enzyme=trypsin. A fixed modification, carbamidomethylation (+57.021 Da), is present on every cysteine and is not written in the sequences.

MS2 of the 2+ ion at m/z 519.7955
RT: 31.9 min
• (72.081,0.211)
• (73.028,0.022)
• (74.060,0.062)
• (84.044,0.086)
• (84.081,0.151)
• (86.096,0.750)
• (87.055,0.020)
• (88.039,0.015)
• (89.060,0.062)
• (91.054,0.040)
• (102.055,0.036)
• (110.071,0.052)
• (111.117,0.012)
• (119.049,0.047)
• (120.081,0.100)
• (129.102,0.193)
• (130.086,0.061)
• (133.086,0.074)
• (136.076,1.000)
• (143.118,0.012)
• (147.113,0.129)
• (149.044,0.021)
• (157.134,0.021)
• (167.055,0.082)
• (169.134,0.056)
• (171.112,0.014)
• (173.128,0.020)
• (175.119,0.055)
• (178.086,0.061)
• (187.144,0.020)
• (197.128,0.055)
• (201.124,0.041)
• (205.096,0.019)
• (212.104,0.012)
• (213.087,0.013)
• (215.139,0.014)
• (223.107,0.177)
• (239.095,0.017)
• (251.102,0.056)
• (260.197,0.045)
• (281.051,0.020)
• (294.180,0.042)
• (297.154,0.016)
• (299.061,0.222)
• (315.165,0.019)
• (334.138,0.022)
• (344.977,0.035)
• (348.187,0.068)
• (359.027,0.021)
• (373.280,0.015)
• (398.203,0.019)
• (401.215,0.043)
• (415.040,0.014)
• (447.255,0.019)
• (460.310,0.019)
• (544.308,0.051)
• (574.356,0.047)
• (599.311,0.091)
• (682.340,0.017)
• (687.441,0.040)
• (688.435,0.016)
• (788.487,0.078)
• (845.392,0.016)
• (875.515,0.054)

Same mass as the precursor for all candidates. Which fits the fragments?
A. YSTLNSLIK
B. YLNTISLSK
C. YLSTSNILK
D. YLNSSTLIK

A, YSTLNSLIK.

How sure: 99%
Peak assignments:
- imm. T, 74.06
- imm. K-NH3, 84.08
- imm. L/I, 86.10
- imm. N, 87.06
- y1-H2O, 129.10
- y1-NH3, 130.09
- imm. Y, 136.08
- y1, 147.11
- SL-CO internal, 173.13
- TL-CO internal, 187.14
- TL-H2O internal, 197.13
- SL internal, 201.12
- TL internal, 215.14
- a2, 223.11
- b2, 251.10
- y2, 260.20
- LNS-H2O internal, 297.15
- LNS internal, 315.17
- b3-H2O, 334.14
- y3, 373.28
- y4, 460.31
- y5, 574.36
- y6, 687.44
- y7, 788.49
- y8, 875.52